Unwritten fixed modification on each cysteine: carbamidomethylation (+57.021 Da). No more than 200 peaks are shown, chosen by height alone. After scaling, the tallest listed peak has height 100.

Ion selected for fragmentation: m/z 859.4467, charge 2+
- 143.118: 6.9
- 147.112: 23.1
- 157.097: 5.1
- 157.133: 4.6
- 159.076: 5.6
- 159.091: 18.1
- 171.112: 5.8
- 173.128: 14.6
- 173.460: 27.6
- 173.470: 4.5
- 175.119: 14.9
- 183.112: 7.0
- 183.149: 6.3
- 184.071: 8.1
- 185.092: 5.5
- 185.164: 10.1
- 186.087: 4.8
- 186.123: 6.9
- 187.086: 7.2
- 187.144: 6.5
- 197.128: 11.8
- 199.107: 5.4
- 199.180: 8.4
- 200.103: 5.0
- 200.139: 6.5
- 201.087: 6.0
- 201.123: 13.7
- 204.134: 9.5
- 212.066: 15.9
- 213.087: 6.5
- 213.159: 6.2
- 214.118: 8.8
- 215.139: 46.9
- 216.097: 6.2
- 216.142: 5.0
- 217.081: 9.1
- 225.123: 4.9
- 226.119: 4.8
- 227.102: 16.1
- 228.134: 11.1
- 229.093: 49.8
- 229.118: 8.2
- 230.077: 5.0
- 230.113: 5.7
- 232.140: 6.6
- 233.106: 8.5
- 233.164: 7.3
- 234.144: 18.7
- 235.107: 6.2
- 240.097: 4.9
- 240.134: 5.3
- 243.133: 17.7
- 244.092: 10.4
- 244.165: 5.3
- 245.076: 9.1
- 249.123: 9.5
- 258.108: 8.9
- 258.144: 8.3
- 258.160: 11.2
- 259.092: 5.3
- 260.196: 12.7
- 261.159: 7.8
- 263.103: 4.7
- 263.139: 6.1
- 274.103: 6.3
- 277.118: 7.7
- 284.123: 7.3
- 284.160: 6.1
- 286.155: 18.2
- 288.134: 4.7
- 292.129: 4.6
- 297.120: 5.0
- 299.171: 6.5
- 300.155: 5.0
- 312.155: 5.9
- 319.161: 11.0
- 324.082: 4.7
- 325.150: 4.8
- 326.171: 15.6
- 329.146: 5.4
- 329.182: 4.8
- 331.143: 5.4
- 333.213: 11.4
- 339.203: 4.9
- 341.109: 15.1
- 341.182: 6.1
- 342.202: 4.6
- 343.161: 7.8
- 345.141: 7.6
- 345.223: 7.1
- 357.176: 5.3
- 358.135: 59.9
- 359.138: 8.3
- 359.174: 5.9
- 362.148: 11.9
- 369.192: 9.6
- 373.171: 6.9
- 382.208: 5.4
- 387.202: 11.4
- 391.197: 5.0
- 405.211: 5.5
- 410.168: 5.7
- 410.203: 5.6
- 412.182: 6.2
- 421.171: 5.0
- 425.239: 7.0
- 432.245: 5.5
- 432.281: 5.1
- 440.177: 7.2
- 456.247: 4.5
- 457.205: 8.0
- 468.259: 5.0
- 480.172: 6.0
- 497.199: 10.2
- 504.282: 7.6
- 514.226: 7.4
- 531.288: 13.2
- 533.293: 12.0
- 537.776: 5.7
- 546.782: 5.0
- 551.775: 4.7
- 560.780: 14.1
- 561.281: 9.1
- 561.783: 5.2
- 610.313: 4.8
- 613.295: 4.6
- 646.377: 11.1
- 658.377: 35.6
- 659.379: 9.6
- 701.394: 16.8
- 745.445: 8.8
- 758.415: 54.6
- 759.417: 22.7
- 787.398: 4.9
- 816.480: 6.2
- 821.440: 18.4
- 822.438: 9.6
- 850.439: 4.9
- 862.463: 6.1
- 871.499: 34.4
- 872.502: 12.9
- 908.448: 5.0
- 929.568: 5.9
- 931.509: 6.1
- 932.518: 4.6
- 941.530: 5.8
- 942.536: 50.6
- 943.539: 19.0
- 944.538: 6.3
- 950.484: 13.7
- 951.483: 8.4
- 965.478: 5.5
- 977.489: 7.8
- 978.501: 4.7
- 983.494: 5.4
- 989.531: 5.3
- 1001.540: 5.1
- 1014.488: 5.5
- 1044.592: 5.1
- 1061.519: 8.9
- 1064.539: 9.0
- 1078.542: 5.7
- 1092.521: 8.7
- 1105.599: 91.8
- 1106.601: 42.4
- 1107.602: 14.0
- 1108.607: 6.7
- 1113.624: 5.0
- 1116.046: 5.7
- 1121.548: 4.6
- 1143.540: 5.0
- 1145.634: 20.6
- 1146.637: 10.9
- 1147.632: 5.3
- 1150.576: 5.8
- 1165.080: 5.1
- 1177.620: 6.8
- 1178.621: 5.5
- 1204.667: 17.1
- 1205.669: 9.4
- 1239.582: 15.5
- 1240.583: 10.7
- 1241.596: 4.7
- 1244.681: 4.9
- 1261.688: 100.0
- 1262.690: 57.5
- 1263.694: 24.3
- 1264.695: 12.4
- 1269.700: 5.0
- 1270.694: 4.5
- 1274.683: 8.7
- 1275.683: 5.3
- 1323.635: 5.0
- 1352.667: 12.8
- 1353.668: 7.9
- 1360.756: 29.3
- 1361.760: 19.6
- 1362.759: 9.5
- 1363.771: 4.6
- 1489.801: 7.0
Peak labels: 143.118: internal-IG-CO, 157.097: internal-VG, 171.112: internal-IG, 175.119: y1, 201.123: internal-EV-CO, 212.066: b2-NH3, 215.139: internal-EI-CO, 216.097: internal-NE-CO, 216.142: internal-EI-CO 13C, 225.123: internal-EI-H2O, 228.134: internal-IGG, 229.093: b2, 229.118: internal-EV, 232.140: y2, 235.107: internal-YA, 243.133: internal-EI, 244.092: internal-NE, 263.139: internal-VY, 299.171: internal-AIGG, 300.155: internal-LGE, 325.150: internal-NEV-H2O, 341.109: b3-NH3, 343.161: internal-NEV, 345.223: y3, 357.176: internal-GLGE, 358.135: b3, 359.138: b3 13C, 391.197: internal-GVYA, 405.211: internal-YAIG, 440.177: b4-NH3, 457.205: b4, 497.199: b5-NH3, 514.226: b5, 531.288: y5, 613.295: b6, 701.394: y7, 758.415: y8, 759.417: y8 13C, 850.439: precursor-H2O++, 871.499: y9, 872.502: y9 13C, 942.536: y10, 943.539: y10 13C, 944.538: y10 13C2, 1105.599: y11, 1106.601: y11 13C, 1107.602: y11 13C2, 1108.607: y11 13C3, 1204.667: y12, 1205.669: y12 13C, 1261.688: y13, 1262.690: y13 13C, 1263.694: y13 13C2, 1264.695: y13 13C3, 1360.756: y14, 1361.760: y14 13C, 1362.759: y14 13C2, 1363.771: y14 13C3, 1489.801: y15
Top hit: NNEVGVYAIGGLGEIGR
Est. probability: 99%
Modified residues: none; Formula: C74H120N22O25; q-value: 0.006; Measured neutral mass: 1716.879 Da

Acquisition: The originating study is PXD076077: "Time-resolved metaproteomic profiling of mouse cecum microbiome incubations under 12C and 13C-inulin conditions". Protein digestion was performed with trypsin. The mass spectrometer used was Orbitrap Fusion, with HCD as the fragmentation method.